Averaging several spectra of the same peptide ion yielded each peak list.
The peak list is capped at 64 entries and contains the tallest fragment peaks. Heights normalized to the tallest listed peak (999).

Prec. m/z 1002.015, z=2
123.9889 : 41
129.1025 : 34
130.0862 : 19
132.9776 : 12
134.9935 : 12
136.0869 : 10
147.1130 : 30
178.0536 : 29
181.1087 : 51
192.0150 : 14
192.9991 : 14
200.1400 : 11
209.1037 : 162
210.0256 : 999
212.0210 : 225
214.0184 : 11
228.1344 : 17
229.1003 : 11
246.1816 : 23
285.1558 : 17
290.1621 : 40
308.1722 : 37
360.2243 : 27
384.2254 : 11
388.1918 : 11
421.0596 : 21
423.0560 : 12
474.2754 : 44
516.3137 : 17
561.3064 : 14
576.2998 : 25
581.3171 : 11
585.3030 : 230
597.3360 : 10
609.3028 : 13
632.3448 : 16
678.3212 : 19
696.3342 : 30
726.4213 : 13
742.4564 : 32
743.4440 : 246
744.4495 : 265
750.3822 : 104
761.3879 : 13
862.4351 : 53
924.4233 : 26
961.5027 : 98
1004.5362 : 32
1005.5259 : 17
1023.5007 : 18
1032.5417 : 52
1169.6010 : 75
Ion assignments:
585.3030,y11++
961.5027,y9
1169.6010,y11
862.4351,y8
1032.5417,y10
474.2754,y4
308.1722,int(HAV)
129.1025,y1-H2O
147.1130,y1
576.2998,y11-H2O++
246.1816,y2
130.0862,y1-NH3
632.3448,y6
561.3064,y5
761.3879,y7
Candidate: SMVMRTKHAVTEASPMVK
Posterior probability: 99%
Modifications: none
Elemental formula: C84H147N25O25S3
Theoretical neutral mass: 2002.0162 Da
Intensity explained: 23%
From protein: Small ribosomal subunit protein bS6 (rpsF, P02358)
Position in protein: 87-104

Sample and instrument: Sample: Escherichia coli. Which fragmentation method? HCD.